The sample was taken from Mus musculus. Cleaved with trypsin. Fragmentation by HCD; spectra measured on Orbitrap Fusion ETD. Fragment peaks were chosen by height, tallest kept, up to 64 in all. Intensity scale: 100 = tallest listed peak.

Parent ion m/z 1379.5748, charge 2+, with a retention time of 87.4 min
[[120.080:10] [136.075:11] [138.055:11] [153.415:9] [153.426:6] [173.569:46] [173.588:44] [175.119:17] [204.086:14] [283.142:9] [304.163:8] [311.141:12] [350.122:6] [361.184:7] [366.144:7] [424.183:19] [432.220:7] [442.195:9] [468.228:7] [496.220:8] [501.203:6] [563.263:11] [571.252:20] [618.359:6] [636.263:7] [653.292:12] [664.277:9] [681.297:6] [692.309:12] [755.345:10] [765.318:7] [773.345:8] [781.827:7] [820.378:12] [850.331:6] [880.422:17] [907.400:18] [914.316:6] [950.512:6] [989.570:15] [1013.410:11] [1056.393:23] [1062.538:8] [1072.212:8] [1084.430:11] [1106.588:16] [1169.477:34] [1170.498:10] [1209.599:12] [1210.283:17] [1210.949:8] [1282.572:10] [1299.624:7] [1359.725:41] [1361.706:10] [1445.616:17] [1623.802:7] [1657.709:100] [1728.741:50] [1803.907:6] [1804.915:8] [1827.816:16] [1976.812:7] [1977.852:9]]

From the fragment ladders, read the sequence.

Precursor m/z 1379.5748 at 2+ works out to 2757.135 Da neutral mass.

Here is the y series, read from the C-terminus and starting from water plus a proton (19.018):
y1 175.119: +156.101 = R
y2 304.163: +129.044 = E
y3 432.220: +128.057 = Q
y4 563.263: +131.043 = M
y5 692.309: +129.046 = E
y6 820.378: +128.069 = Q
y7 907.400: +87.022 = S
y8 1056.393: +148.993 = C(+45.99)
y9 1169.477: +113.084 = L/I
y10 1282.572: +113.095 = L/I
y11 1445.616: +163.044 = Y
y13 1657.709: +212.093 = perhaps D + P (order unknown)
y14 1728.741: +71.032 = A
y15 1827.816: +99.075 = V
y16 1976.812: +148.996 = C(+45.99)
What remains between the final y ion and the whole peptide (MH+)? 781.33 = an unresolved gap

Reading from the N-terminal end, the b series starts at a proton (1.007):
b2 311.141: +310.134 = perhaps F + Y (order unknown)
b4 496.220: +185.079 = perhaps A + N, or G + Q (order unknown)
b6 681.297: +185.077 = perhaps A + N, or G + Q (order unknown)

Across the two ladders, b 681.297 to the complement of y 1976.812: 101.04 = T

Together the steps give [310.134 Da][185.079 Da][185.077 Da]TC[Methylthio]VA[212.093 Da]YLLC[Methylthio]SQEMQER, with each open stretch written as its mass. L is written for L/I.

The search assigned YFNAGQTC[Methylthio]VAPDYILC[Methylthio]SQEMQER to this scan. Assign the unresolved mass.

- YF: calculated 310.132, observed 310.134
- NA: calculated 185.080, observed 185.079
- GQ: calculated 185.080, observed 185.077
- PD: calculated 212.080, observed 212.093
Peptide mass: 2757.137 Da (calculated).

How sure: 99%
Ion assignments:
m/z 175.119: y1
m/z 304.163: y2
m/z 432.220: y3
m/z 563.263: y4
m/z 692.309: y5
m/z 820.378: y6
m/z 907.400: y7
m/z 1056.393: y8
m/z 1169.477: y9
m/z 1282.572: y10
m/z 1445.616: y11
m/z 1657.709: y13
m/z 1728.741: y14
m/z 1827.816: y15
m/z 1976.812: y16
m/z 311.141: b2
m/z 496.220: b4
m/z 681.297: b6
m/z 664.277: b6-NH3
m/z 765.318: b7-NH3
m/z 914.316: b8-NH3
m/z 1084.430: b10-NH3
m/z 283.142: a2
m/z 468.228: a4
m/z 350.122: int. TC[Methylthio]V
m/z 120.080: immonium F
m/z 136.075: immonium Y